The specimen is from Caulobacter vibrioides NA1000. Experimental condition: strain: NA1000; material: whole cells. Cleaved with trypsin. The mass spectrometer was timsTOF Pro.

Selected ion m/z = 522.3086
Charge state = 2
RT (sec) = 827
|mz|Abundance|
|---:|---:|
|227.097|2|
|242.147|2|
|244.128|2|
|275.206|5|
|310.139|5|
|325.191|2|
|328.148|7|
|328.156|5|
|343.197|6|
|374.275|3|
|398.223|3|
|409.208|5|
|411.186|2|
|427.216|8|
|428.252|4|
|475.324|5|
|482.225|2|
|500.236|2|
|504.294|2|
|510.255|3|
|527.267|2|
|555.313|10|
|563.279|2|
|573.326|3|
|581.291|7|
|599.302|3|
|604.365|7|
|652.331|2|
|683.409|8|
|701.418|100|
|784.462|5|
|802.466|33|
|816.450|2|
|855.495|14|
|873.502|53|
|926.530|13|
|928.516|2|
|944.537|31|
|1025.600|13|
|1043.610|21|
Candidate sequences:
1. VAATPETVKK [99%]
Chemical formula: C46H82N12O15; Monoisotopic mass: 1042.6023 Da; Error: +0.4 ppm; Matched intensity: 85%; Organism: Caulobacter vibrioides; Neutral mass: 1042.603 Da; Stretches of unproven order: none
Marked peaks: 275.21 -> y2 +KK, 374.28 -> y3 +V, 475.32 -> y4 +T, 604.37 -> y5 +E, 701.42 -> y6 +P, 802.47 -> y7 +T, 873.50 -> y8 +A, 944.54 -> y9 +A, 242.15 -> b3 +VAA, 343.20 -> b4 +T, 683.41 -> y6-H2O, 784.46 -> y7-H2O, 855.50 -> y8-H2O, 428.25 -> y8-H2O^2, 926.53 -> y9-H2O, 652.33 -> b7-H2O, 1043.61 -> precursor, 244.13 -> internal AAT, 310.14 -> internal TPE-H2O, 328.15 -> internal TPE, 427.22 -> internal PETV, 555.31 -> internal PETVK